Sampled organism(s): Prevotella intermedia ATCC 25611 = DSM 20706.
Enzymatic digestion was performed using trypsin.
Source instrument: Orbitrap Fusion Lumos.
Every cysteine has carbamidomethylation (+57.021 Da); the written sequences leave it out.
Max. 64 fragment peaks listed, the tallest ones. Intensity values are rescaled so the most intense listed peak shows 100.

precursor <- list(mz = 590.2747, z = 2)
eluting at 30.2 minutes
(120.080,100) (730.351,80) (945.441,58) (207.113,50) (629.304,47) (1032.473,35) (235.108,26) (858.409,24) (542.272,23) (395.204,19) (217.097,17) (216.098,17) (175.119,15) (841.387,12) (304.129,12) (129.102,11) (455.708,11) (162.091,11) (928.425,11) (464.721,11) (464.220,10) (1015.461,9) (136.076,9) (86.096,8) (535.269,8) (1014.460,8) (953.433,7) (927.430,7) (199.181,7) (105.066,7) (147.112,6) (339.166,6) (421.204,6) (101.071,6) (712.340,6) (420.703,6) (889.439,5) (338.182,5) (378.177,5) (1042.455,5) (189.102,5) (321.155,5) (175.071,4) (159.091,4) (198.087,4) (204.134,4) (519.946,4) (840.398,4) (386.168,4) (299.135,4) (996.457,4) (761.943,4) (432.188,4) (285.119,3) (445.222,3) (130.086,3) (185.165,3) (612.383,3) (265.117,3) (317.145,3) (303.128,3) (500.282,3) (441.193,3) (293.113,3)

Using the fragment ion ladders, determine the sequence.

The 2+ precursor ion, m/z 590.2747, has neutral mass 1178.535 Da.

y series (read from the C-terminus; start 19.018, water plus a proton):
y1 175.119: +156.101 = R
y2 338.182: +163.063 = Y
y3 395.204: +57.022 = G
y4 542.272: +147.068 = F
y5 629.304: +87.032 = S
y6 730.351: +101.047 = T
y7 858.409: +128.058 = Q
y8 945.441: +87.032 = S
y9 1032.473: +87.032 = S
Gap from the last y ion to MH+: 147.07 = F

Peptide matched to the spectrum: FSSQTSFGYR, computed mass 1178.536 Da.

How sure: almost certain, 99%
Assignments:
- Imm-F, 120.080
- y6, 730.351
- y8, 945.441
- a2, 207.113
- y5, 629.304
- y9, 1032.473
- b2, 235.108
- y7, 858.409
- y4, 542.272
- y3, 395.204
- b2-H2O, 217.097
- internal SQ, 216.098
- y1, 175.119
- y7-NH3, 841.387
- b3-H2O, 304.129
- y8-H2O²⁺ 13C, 464.721
- y8-H2O²⁺, 464.220
- y9-H2O 13C, 1015.461
- Imm-Y, 136.076
- y9-H2O, 1014.460
- y8-H2O, 927.430
- y7-H2O²⁺ 13C, 421.204
- Imm-Q, 101.071
- y6-H2O, 712.340
- y7-H2O²⁺, 420.703
- y2, 338.182
- y3-NH3, 378.177
- y2-NH3, 321.155
- internal SS, 175.071
- internal SQ-H2O, 198.087
- y7-H2O, 840.398
- internal SQT-H2O, 299.135
- b4-H2O, 432.188
- internal SSQ-H2O, 285.119
- internal SQT, 317.145
- internal SSQ, 303.128